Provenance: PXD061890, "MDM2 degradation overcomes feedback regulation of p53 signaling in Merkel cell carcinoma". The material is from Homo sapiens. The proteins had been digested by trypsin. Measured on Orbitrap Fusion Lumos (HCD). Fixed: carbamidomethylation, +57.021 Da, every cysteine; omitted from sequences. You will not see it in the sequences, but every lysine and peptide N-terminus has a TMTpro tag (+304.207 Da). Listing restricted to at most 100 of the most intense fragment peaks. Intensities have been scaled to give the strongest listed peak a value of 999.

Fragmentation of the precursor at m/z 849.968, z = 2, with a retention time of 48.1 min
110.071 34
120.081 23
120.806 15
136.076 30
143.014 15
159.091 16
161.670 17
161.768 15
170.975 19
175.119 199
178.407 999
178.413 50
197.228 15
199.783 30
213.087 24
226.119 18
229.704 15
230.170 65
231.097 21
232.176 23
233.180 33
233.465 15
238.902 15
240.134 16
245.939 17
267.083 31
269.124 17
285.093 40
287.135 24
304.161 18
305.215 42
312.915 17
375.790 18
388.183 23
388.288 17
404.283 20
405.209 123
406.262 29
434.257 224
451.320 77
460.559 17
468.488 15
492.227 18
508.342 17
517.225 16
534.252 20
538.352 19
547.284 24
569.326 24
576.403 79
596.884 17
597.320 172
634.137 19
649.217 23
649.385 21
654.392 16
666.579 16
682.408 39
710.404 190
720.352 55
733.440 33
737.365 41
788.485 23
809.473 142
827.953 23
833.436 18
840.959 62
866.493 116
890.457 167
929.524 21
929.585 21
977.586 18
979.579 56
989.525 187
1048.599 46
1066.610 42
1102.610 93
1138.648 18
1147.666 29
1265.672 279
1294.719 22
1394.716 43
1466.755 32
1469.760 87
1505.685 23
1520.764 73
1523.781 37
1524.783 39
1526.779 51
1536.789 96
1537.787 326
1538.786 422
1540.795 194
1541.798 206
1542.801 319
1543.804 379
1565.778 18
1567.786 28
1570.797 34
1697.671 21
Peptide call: EYIVGLSVETER (0.99)
Modifications: only the fixed ones
Molecular formula: C69[13C]7H124N16[15N]2O25
Bonds covered: 11 of 11
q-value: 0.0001
Protein match: Coatomer subunit alpha (COPA, P53621)
Residues the ladder does not order: none
Fragment ions: 1265.672 y11, 434.257 b1, 175.119 y1, 710.404 b3, 989.525 y9, 597.320 b2, 890.457 y8, 809.473 b4, 405.209 y3, 866.493 b5, 1102.610 y10, 840.959 prec-18(2+), 979.579 b6, 720.352 y6, 1048.599 b7-18, 305.215 tag ion, 1066.610 b7, 682.408 a3, 136.076 imm Y, 406.262 a1, 1147.666 b8-18, 569.326 a2, 287.135 y2-17, 388.183 y3-17, 1294.719 b9, 534.252 y4, 833.436 y7, 304.161 y2, 517.225 y4-17